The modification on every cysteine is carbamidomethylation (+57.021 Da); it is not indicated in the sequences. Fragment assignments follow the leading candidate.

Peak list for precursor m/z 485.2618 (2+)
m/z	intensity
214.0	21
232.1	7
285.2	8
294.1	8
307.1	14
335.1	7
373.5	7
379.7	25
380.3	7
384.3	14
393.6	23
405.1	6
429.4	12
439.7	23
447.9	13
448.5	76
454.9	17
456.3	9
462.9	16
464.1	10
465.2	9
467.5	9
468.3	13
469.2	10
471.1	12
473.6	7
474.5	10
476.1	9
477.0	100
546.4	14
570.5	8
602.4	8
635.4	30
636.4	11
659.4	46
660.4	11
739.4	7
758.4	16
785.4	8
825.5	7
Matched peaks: nothing assigned
Peptide matches: no peptide assigned
Neutral mass: 968.509 Da

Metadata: The specimen is from Mus musculus. The peptides result from digestion with trypsin. Acquired on LTQ Orbitrap Elite with CID. The fragment scans are low resolution (about ±0.5 m/z).